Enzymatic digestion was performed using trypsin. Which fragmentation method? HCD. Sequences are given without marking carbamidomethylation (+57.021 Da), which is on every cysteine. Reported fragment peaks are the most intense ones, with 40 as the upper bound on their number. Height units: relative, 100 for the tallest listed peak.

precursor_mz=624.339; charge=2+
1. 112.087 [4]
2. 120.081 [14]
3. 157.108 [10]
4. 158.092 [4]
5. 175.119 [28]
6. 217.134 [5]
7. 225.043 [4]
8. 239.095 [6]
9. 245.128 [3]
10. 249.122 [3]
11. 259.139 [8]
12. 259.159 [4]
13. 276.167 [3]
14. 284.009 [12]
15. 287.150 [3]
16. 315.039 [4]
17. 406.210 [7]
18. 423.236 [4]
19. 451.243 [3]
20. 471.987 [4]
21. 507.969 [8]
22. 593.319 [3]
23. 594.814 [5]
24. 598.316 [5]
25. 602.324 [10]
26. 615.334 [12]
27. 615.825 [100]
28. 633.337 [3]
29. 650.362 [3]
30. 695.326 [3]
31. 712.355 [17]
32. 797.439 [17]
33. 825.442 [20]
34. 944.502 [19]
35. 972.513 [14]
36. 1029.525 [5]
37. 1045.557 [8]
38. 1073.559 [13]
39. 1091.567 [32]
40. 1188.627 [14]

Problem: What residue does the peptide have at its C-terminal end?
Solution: Arginine (R)

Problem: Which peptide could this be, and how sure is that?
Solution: RFFFNIFTR
Confidence in the match: very strong, 99%

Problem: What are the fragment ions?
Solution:
  112.087 imm(R-NH3)
  120.081 imm(F)
  157.108 y(1)-H2O
  158.092 y(1)-NH3
  175.119 y(1)
  249.122 internal-FT
  259.139 y(2)-NH3
  276.167 y(2)
  287.150 b(2)-NH3
  406.210 y(3)-NH3
  423.236 y(3)
  451.243 b(3)
  598.316 b(4)
  615.334 parent-H2O++
  615.825 parent-NH3++
  633.337 y(5)-NH3
  650.362 y(5)
  695.326 b(5)-NH3
  712.355 b(5)
  797.439 y(6)
  825.442 b(6)
  944.502 y(7)
  972.513 b(7)
  1045.557 a(8)
  1073.559 b(8)
  1091.567 y(8)

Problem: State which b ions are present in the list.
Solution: b3, b4, b5, b6, b7 and b8.

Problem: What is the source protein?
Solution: Tissue factor pathway inhibitor (TFPI, P10646), residues 69 to 77.

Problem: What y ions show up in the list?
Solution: y1, y2, y3, y5, y6, y7 and y8.